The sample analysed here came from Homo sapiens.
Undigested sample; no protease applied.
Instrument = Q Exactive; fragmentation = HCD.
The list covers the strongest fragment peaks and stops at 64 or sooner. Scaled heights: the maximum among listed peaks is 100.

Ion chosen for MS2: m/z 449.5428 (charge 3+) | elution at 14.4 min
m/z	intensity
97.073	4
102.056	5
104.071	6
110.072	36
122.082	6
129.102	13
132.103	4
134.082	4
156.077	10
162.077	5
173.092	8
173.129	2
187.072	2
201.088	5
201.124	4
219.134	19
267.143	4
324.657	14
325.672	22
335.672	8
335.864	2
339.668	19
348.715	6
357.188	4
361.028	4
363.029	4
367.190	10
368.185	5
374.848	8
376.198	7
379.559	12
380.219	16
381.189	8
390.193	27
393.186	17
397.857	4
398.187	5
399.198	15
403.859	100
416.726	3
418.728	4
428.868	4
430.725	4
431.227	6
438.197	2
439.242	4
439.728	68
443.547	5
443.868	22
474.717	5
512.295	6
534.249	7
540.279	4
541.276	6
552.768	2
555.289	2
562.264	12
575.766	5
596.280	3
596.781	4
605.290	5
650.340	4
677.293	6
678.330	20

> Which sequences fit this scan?
REFEDRDRSH
Estimated confidence: 0.95

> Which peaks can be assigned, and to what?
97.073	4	?
102.056	5	imm. E
104.071	6	?
110.072	36	imm. H
122.082	6	?
129.102	13	?
132.103	4	?
134.082	4	?
156.077	10	y1
162.077	5	?
173.092	8	?
173.129	2	?
187.072	2	?
201.088	5	?
201.124	4	?
219.134	19	?
267.143	4	?
324.657	14	?
325.672	22	?
335.672	8	y5++
335.864	2	?
339.668	19	?
348.715	6	?
357.188	4	?
361.028	4	?
363.029	4	?
367.190	10	?
368.185	5	?
374.848	8	?
376.198	7	?
379.559	12	?
380.219	16	?
381.189	8	?
390.193	27	?
393.186	17	y6++
397.857	4	?
398.187	5	?
399.198	15	?
403.859	100	?
416.726	3	?
418.728	4	?
428.868	4	?
430.725	4	?
431.227	6	?
438.197	2	?
439.242	4	?
439.728	68	?
443.547	5	precursor-H2O+++
443.868	22	precursor-NH3+++
474.717	5	b7++
512.295	6	?
534.249	7	?
540.279	4	?
541.276	6	?
552.768	2	b8++
555.289	2	?
562.264	12	b4
575.766	5	?
596.280	3	b9++
596.781	4	b9++ M+1
605.290	5	?
650.340	4	?
677.293	6	b5
678.330	20	?

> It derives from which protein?
Core-binding factor subunit beta (CBFB, Q13951), residues 151 to 160.

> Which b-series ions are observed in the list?
b4, b5, b7, b8 and b9.